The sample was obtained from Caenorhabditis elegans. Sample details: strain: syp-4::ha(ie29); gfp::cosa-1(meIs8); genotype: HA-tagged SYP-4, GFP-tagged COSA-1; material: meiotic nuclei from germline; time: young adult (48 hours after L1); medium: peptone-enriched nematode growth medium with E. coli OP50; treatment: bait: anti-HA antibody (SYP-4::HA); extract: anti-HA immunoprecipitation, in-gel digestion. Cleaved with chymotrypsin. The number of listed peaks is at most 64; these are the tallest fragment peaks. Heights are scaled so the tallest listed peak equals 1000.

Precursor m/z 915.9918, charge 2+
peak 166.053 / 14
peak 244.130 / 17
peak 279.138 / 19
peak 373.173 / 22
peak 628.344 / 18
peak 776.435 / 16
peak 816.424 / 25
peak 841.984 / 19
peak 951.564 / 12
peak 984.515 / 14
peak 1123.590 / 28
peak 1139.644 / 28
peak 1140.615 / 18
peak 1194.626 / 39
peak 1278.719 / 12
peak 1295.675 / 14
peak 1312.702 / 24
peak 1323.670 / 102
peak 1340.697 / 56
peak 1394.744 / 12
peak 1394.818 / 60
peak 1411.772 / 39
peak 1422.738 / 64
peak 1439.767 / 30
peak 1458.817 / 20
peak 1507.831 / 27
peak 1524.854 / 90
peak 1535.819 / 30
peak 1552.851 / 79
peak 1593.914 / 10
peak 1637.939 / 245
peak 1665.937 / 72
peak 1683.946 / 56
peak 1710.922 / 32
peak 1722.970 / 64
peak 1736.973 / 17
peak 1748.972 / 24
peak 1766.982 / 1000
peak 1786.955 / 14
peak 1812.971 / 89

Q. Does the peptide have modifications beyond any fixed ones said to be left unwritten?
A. The answer is yes: oxidation on M17.

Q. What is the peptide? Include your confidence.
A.
1. SGVEVRSTPARAEVIIM[+15.9949]	high

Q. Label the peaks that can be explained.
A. 1637.939 = a16, 1323.670 = b13-NH3, 1524.854 = a15, 1552.851 = b15, 1665.937 = b16, 1422.738 = b14-NH3, 1394.818 = y13-CH4SO, 1340.697 = b13, 1194.626 = b12-NH3, 1411.772 = a14, 1439.767 = b14, 1535.819 = b15-NH3, 1139.644 = y11-CH4SO, 1123.590 = b11-NH3, 816.424 = b8, 1312.702 = a13, 373.173 = b4, 1458.817 = y13, 279.138 = y2, 1140.615 = b11, 628.344 = b6, 244.130 = b3, 166.053 = y1, 984.515 = b10, 951.564 = y9-CH4SO

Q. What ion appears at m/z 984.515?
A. m/z 984.515 is identified as b10, representing the first 10 residues (SGVEVRSTPA), charge 1+.

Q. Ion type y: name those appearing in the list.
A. y1, y2 and y13.

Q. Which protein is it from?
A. Small ribosomal subunit protein uS3 (rps-3, P48152), residues 37 to 53.

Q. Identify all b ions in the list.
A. b3, b4, b6, b8, b10, b11, b13, b14, b15 and b16.